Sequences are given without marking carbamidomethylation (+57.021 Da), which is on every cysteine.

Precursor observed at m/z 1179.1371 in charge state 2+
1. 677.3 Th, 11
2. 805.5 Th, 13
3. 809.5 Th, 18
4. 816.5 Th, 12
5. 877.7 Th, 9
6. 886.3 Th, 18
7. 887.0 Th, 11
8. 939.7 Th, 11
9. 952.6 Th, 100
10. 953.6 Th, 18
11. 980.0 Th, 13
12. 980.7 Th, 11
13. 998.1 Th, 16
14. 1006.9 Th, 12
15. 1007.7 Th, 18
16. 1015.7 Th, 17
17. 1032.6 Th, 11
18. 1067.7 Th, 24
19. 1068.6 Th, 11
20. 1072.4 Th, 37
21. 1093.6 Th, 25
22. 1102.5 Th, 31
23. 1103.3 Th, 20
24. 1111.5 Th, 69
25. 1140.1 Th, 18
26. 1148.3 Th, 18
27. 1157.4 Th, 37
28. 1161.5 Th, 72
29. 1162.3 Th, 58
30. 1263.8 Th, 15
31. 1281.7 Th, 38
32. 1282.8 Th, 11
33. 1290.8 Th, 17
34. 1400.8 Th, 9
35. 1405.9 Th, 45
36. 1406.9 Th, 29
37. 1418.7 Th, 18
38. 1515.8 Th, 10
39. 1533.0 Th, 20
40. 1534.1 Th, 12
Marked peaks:
- y6, 805.5
- b9, 939.7
- y7, 952.6
- y7 isotope, 953.6
- y17++, 1015.7
- y8, 1067.7
- y8 isotope, 1068.6
- y18++, 1072.4
- b19++, 1102.5
- y10-H2O, 1263.8
- y10, 1281.7
- y10 isotope, 1282.8
- b12, 1290.8
- y11-H2O, 1400.8
- b13, 1405.9
- b13 isotope, 1406.9
- y11, 1418.7
- y12-NH3, 1515.8
- y12, 1533.0
- y12 isotope, 1534.1
Candidate: TLLAGLQQNHTLDFQEQVR(+10)K(+8) (near certain)
Modified residues: a heavy SILAC label on R19 and a heavy SILAC label on K20; Elemental formula: C90[13C]12H167N25[15N]6O32; Monoisotopic mass: 2356.2618 Da; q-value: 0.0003; Source protein: Uncharacterized protein SAV0968 (SAV0968, Q99VC2); Protein positions: 43-62; Species: Staphylococcus aureus; Order taken from the database: T1-L2, A4-Q8, T11-L12, Q15-R19

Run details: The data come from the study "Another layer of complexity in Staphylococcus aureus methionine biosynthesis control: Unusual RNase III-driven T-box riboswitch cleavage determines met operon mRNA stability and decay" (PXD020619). The analysed material came from Staphylococcus aureus subsp. aureus str. Newman. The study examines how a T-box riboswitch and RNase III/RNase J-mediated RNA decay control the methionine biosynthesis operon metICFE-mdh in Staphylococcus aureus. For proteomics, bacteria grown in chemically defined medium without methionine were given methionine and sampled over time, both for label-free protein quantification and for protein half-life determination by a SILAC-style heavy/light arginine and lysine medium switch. Sample conditions: strain: Newman; material: cells; medium: chemically defined medium without methionine; treatment: methionine addition after methionine deprivation; dose: 10 mM methionine. The proteins had been digested by trypsin. Expect fragment mass errors of up to 0.5 m/z.